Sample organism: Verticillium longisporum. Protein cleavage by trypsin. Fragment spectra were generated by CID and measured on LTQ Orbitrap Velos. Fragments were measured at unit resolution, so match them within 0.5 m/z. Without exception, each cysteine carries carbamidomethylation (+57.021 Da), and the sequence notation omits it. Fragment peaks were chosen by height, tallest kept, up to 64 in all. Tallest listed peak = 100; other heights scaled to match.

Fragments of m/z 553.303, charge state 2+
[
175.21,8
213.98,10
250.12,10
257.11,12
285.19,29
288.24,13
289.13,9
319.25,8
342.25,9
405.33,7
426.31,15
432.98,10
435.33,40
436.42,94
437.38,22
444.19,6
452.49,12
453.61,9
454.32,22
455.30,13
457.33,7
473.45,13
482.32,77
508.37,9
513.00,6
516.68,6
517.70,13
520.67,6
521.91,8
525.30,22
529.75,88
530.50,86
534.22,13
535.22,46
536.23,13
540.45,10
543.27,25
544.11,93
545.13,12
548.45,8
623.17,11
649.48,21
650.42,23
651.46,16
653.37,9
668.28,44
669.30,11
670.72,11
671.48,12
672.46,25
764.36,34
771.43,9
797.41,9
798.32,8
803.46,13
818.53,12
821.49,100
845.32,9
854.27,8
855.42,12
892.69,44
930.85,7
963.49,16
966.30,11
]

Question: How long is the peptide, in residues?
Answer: It has 11 residues.

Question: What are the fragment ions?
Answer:
821.49 → y7+
544.11 → p-H2O++
482.32 → y9++
892.69 → y8+
435.33 → y3+
764.36 → y6+
285.19 → b4+
649.48 → y5+
963.49 → y9+
288.24 → y2+
803.46 → y7-H2O+
818.53 → b9+
257.11 → a4+
671.48 → b8+
342.25 → b5+
653.37 → b8-H2O+
548.45 → y4+
175.21 → y1+
457.33 → b6+

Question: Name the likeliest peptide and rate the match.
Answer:
1. AAAAGDTIFLR [0.99]

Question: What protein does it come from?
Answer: Pel9A-like right handed beta-helix region domain-containing protein (BN1723_015746, A0A0G4N219), residues 48 to 58 (not unique: other genes encoding it, 3).

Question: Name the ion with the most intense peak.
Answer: m/z 821.49 represents y7+, namely the last 7 residues (GDTIFLR), charge 1+.